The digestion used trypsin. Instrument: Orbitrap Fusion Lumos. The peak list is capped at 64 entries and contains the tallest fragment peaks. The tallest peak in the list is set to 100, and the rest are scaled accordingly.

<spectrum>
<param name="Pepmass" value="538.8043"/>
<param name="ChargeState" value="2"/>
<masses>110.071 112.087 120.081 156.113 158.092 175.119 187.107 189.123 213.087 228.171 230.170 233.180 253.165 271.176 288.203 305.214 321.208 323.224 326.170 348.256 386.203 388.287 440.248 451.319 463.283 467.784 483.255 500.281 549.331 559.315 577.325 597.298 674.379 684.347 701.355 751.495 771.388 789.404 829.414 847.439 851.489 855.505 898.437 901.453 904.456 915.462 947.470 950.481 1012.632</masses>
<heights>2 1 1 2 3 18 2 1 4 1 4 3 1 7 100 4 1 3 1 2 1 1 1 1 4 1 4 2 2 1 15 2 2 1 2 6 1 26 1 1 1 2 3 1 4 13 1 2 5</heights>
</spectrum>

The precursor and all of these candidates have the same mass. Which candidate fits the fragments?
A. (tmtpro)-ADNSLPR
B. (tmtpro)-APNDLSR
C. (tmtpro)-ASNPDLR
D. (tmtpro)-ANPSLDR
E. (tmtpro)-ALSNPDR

Best fit: C

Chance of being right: 99%
Labelled peaks: 112.087 = imm(R-NH3); 158.092 = y1-NH3; 175.119 = y1; 213.087 = int(PD); 271.176 = y2-NH3; 288.203 = y2; 305.214 = tag ion; 326.170 = int(PDL); 348.256 = a1; 386.203 = y3-NH3; 463.283 = b2; 483.255 = y4-NH3; 500.281 = y4; 549.331 = a3; 559.315 = b3-H2O; 577.325 = b3; 597.298 = y5-NH3; 674.379 = b4; 701.355 = y6; 771.388 = b5-H2O; 789.404 = b5